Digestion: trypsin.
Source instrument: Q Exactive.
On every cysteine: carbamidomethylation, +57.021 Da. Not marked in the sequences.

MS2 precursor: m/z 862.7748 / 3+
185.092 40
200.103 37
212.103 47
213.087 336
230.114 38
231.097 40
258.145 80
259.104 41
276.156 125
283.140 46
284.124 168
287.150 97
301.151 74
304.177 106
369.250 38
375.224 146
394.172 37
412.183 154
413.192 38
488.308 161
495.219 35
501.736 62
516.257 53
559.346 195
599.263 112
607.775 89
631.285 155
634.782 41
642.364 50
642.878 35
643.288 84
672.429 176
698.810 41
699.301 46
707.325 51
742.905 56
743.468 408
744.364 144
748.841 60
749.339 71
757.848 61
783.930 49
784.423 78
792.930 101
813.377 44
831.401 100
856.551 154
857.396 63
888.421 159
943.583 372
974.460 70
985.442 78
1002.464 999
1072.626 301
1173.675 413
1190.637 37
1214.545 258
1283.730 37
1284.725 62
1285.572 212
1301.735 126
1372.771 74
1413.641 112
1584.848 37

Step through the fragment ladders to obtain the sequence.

Neutral mass 2585.303 Da (precursor m/z 862.7748, 3+).

y ladder, starting at 19.018 for water plus a proton, read from the C-terminus:
y2 276.156: +257.138 = a gap that may be E + K, or R + T (this step gives no order)
y3 375.224: +99.068 = V
y4 488.308: +113.084 = L/I
y5 559.346: +71.038 = A
y6 672.429: +113.083 = L/I
y7 743.468: +71.039 = A
y8 856.551: +113.083 = L/I
y9 943.583: +87.032 = S
y10 1072.626: +129.043 = E
y11 1173.675: +101.049 = T
y12 1301.735: +128.060 = Q
y13 1372.771: +71.036 = A
y15 1584.848: +212.077 = a gap that may be D + P (this step gives no order)
From the final y ion to the whole peptide (MH+): 1001.46 = unidentified residues

b series read N-terminus first; origin at a proton (1.007):
b2 304.177: +303.170 = a gap that may be F + R (this step gives no order)
b4 516.257: +212.080 = a gap that may be D + P (this step gives no order)
b5 631.285: +115.028 = D
b6 744.364: +113.079 = L/I
b7 831.401: +87.037 = S
b8 888.421: +57.020 = G
b9 1002.464: +114.043 = N
b11 1214.545: +212.081 = a gap that may be D + P (this step gives no order)
b12 1285.572: +71.027 = A
b13 1413.641: +128.069 = Q

These singly charged ions give only part of the sequence: {303.170}{212.080}DLSGN{212.081}AQTESLALALV{257.138}. Each L may be isoleucine.

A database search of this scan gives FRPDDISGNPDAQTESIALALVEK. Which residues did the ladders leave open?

FR weighs 303.170, for the gap of 303.170.
PD weighs 212.080, for the gap of 212.080.
PD weighs 212.080, for the gap of 212.081.
EK weighs 257.138, for the gap of 257.138.
Calculated mass 2585.297 Da; observed 2585.303 Da.

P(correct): 0.99
Annotation: 1002.464 b9; 1173.675 y11; 743.468 y7; 943.583 y9; 213.087 internal PD; 1072.626 y10; 1214.545 b11; 1285.572 b12; 559.346 y5; 672.429 y6; 284.124 internal PDA; 488.308 y4; 888.421 b8; 631.285 b5; 856.551 y8; 412.183 internal PDAQ; 375.224 y3; 744.364 b6; 1301.735 y12; 276.156 y2; 1413.641 b13; 599.263 b11-NH3++; 304.177 b2; 792.930 y15++; 831.401 b7; 287.150 b2-NH3; 607.775 b11++; 258.145 y2-H2O; 784.423 y15-H2O++ isotope; 985.442 b9-NH3; 1372.771 y13; 301.151 internal AQT; 749.339 b14-NH3++; 974.460 a9; 501.736 b9++; 757.848 b14++; 748.841 b14-H2O++; 516.257 b4; 707.325 b13++; 642.364 y12-H2O++; 783.930 y15-H2O++; 212.103 internal NP; 283.140 internal AQT-H2O; 699.301 b13-NH3++ isotope; 634.782 b12-NH3++; 259.104 internal SGN; 698.810 b13-NH3++; 231.097 internal TE; 185.092 internal PD-CO; 369.250 internal IALA; 413.192 internal PDAQ isotope; 230.114 internal QT; 1584.848 y15; 1283.730 y12-H2O; 200.103 internal AQ